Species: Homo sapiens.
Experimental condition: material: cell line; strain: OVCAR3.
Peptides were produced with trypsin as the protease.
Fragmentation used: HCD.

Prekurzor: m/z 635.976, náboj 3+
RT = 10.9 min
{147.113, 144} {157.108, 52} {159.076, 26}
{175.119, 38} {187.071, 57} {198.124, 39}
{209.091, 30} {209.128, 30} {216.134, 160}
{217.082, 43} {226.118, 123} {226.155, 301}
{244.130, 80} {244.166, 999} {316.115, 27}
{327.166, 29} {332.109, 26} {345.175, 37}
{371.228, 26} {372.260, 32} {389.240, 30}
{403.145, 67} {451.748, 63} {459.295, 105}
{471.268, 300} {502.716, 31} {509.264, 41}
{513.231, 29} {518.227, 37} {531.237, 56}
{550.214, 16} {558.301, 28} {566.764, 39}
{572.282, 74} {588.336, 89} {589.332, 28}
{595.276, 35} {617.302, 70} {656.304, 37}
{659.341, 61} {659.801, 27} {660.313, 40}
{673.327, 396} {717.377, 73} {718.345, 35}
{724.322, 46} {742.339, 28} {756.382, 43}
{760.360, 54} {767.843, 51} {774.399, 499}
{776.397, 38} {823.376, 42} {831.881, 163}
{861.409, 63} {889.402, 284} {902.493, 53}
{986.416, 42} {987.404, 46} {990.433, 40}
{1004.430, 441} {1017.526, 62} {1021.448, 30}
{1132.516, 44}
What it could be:
* RKADSDSEDKGEESKPK (confidence 0.99)
Mods: none | Matched intensity: 86% | Bond coverage: 13 of 16 | Source protein: Chromobox protein homolog 1 (CBX1, P83916) | Location: 85-101 | Organism: Homo sapiens
Peak labels:
147.113: y1
159.076: AD-CO internal
187.071: AD internal
198.124: SK-H2O internal
216.134: SK internal
217.082: SE internal
226.155: y2-H2O
244.130: DK internal
244.166: y2
316.115: GEE internal
327.166: ESK-H2O internal
332.109: DSE internal
345.175: ESK internal
372.260: y3
403.145: GEES internal
451.748: y8++
459.295: y4
471.268: b4
502.716: b9++
509.264: y9++
558.301: b5
566.764: b10++
588.336: y5
595.276: b11++
617.302: y11++
656.304: b6-NH3
659.801: b12++
673.327: b6
717.377: y6
724.322: b13++
756.382: y7-H2O
760.360: b7
767.843: b14++
774.399: y7
823.376: b15-NH3++
831.881: b15++
861.409: a8
889.402: b8
902.493: y8
986.416: b9-H2O
987.404: b9-NH3
1004.430: b9
1017.526: y9
1132.516: b10